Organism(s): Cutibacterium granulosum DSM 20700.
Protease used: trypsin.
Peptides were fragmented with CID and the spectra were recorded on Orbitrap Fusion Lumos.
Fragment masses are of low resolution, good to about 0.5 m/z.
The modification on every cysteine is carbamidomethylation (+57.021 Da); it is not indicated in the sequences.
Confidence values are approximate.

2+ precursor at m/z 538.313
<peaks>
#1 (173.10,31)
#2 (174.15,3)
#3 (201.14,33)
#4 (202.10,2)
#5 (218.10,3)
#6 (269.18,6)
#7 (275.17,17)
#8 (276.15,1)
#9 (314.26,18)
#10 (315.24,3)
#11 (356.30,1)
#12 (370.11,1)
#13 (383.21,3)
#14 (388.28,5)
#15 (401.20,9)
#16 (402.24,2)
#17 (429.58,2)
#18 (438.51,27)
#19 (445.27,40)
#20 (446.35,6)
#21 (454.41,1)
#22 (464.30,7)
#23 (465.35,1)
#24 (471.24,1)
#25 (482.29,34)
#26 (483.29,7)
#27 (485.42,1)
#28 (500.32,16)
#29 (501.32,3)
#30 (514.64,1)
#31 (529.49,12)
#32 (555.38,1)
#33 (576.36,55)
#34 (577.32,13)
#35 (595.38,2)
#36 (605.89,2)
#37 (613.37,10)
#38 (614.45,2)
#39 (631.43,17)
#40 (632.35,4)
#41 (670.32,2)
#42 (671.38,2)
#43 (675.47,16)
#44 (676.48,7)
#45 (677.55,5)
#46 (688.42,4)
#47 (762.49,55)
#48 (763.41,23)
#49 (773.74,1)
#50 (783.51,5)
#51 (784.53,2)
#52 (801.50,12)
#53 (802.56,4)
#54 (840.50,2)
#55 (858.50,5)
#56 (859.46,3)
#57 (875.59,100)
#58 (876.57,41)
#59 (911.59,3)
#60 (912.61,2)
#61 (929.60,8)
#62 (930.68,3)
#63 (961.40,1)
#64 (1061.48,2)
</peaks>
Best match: SILSVMGLGAK
Estimated confidence: 99%
Formula: C47H86N12O14S | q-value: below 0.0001 | Observed mass: 1074.611 Da | Stretches of unproven order: S1-I2
Fragment ions: 218.10: y2, 275.17: y3, 388.28: y4, 445.27: y5, 576.36: y6, 675.47: y7, 762.49: y8, 875.59: y9, 438.51: y9^2, 201.14: b2, 314.26: b3, 401.20: b4, 500.32: b5, 631.43: b6, 688.42: b7, 801.50: b8, 929.60: b10, 383.21: b4-H2O, 482.29: b5-H2O, 613.37: b6-H2O, 671.38: b7-NH3, 783.51: b8-H2O, 840.50: b9-H2O, 911.59: b10-H2O, 173.10: a2, 529.49: precursor-H2O^2, 402.24: b4 M+1, 446.35: y5 M+1, 483.29: b5-H2O M+1, 501.32: b5 M+1, 577.32: y6 M+1, 614.45: b6-H2O M+1, 632.35: b6 M+1, 676.48: y7 M+1, 763.41: y8 M+1, 784.53: b8-H2O M+1, 802.56: b8 M+1, 876.57: y9 M+1, 912.61: b10-H2O M+1, 930.68: b10 M+1